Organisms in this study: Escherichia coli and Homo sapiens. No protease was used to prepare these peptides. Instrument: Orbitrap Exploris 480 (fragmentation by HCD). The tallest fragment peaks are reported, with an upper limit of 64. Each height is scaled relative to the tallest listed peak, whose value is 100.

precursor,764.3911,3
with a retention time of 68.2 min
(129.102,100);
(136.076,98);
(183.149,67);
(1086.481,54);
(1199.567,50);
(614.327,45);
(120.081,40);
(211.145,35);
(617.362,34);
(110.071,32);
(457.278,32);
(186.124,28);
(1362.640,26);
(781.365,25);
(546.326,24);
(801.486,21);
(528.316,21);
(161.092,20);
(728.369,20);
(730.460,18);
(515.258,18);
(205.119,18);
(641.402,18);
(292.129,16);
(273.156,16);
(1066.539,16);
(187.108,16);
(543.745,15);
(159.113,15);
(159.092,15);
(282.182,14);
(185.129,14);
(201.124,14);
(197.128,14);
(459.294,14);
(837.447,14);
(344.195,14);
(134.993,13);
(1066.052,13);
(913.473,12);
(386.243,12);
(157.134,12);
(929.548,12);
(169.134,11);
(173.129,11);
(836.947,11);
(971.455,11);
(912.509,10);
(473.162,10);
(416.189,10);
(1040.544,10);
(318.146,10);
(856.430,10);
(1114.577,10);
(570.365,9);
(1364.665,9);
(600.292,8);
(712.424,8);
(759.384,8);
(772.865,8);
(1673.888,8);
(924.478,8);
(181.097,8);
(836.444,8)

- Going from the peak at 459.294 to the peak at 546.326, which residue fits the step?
  The interval measures 87.032 and matches serine (S), residue mass 87.032.

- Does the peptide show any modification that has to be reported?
  No modifications to list.

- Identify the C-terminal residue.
  Alanine (A)

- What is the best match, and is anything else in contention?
  #1 SRGDVVNQDDLYQALASGKIAA (99%)

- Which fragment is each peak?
  136.076 Imm-Y | 157.134 int. AL-CO | 161.092 y2 | 185.129 int. AL | 186.124 int. GK | 273.156 int. SGK | 292.129 int. YQ | 344.195 int. ASGK | 386.243 int. SGKI | 416.189 b4 | 459.294 y5 | 473.162 int. NQDD | 515.258 b5 | 528.316 y6-H2O | 543.745 b10(2+) | 546.326 y6 | 600.292 b11(2+) | 614.327 b6 | 617.362 y7 | 728.369 b7 | 781.365 b14(2+) | 801.486 y9 | 856.430 b8 | 912.509 y10-NH3 | 929.548 y10 | 971.455 b9 | 1066.052 b20(2+) | 1086.481 b10 | 1199.567 b11 | 1362.640 b12